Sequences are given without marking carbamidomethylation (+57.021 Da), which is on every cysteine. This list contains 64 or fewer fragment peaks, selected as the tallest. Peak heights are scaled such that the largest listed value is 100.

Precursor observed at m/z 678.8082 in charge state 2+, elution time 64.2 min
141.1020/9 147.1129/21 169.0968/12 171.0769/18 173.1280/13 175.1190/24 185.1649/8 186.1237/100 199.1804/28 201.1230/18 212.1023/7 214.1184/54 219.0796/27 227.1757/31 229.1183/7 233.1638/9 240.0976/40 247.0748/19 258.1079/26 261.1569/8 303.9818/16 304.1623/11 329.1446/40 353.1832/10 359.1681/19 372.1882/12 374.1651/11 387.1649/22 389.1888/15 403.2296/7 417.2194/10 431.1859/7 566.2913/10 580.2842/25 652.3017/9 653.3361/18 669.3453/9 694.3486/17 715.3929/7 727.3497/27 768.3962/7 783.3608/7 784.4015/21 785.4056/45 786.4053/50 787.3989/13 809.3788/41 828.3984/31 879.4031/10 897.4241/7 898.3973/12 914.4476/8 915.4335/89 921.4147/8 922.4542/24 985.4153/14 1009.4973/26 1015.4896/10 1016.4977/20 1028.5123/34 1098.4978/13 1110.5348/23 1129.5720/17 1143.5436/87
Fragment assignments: 175.1190: y1 +R | 304.1623: y2 +E | 403.2296: y3 +V | 566.2913: y4 +Y | 694.3486: y5 +Q | 809.3788: y6 +D | 922.4542: y7 +L | 1009.4973: y8 +S | 1110.5348: y9 +T | 247.0748: b2 +DM | 219.0796: a2
Leading candidate: DMTSLDQYVER
How sure: 0.99
Modified residues: none
Formula: C56H89N15O22S
Theoretical neutral mass: 1355.6027 Da
Precursor mass error: -0.7 ppm
Explained intensity: 16%
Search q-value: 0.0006
Cleavage: one end was not made by the enzyme
Residues whose order the peaks leave open: D1-M2

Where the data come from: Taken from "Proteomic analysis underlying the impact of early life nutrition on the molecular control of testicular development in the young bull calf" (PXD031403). Species: Bos taurus. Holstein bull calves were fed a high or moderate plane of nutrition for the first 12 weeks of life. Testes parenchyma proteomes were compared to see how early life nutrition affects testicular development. Sample details: material: testes parenchyma. The sample was digested using trypsin. Acquisition: HCD on Q Exactive.